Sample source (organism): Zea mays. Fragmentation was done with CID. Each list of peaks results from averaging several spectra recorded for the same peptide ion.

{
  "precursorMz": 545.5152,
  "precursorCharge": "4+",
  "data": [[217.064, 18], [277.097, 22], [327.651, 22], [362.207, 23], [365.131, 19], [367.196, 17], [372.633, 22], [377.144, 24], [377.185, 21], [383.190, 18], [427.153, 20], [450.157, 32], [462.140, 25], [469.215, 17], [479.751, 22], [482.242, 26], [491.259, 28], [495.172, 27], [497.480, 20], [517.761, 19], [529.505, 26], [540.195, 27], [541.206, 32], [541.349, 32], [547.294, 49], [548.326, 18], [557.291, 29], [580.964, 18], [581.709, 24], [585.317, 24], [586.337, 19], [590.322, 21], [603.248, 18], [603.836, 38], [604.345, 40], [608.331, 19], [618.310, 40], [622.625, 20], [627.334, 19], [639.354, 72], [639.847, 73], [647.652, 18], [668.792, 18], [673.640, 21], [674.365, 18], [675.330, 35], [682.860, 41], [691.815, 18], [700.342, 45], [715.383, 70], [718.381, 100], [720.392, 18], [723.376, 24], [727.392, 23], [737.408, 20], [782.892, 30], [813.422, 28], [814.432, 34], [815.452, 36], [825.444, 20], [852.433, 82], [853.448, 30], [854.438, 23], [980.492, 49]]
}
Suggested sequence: FN[+0.9840]NYGM[+15.9949]ASALIQHEWRPK
Certainty: 0.75
Not ruled out: FNN[+0.9840]YGM[+15.9949]ASALIQHEWRPK (0.20)
Labelled peaks under the best match: 586.337 (y4), 715.383 (y5), 852.433 (y6), 980.492 (y7), 547.294 (y8++), 603.836 (y9++), 639.354 (y10++), 682.860 (y11++), 718.381 (y12++), 377.144 (b3), 540.195 (b4), 482.242 (y7-NH3++), 674.365 (y11-NH3++), 782.892 (y13-H2O++), 529.505 (parent-CH4SO++++), 450.157 (int. N[+0.9840]NYG), 604.345 (y9++ M+1), 639.847 (y10++ M+1), 853.448 (y6 M+1), 854.438 (y6 M+2)